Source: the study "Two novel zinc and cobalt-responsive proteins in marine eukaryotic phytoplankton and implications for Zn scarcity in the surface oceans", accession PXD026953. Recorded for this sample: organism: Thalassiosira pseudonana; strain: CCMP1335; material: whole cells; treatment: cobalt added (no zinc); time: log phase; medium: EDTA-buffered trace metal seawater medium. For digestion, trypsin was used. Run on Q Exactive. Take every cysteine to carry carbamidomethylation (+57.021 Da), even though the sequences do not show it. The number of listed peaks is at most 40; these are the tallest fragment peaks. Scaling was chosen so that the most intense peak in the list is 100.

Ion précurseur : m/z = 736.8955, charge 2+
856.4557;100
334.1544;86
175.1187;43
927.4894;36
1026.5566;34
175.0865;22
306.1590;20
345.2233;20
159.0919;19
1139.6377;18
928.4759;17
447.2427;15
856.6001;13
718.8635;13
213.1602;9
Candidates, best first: {"FWIVAPGELDAVR": "near certain, 99%"}
Monoisotopic mass: 1471.7823 Da
Mass error: -4.0 ppm
Cleavages seen: 6 of 12
Source protein: Endonuclease/exonuclease/phosphatase domain-containing protein (THAPSDRAFT_21768, B8BXW3)
Location: 300-312
Precursor neutral mass: 1471.776 Da
Residues whose order the peaks leave open: F1-W2, P6-D10, A11-V12
Fragment annotation:
856.4557;100 [y8]
334.1544;86 [b2]
175.1187;43 [y1]
927.4894;36 [y9]
1026.5566;34 [y10]
175.0865;22 [n/a]
306.1590;20 [a2]
345.2233;20 [y3]
159.0919;19 [imm(W)]
1139.6377;18 [y11]
928.4759;17 [n/a]
447.2427;15 [b3]
856.6001;13 [n/a]
718.8635;13 [n/a]
213.1602;9 [int(IV)]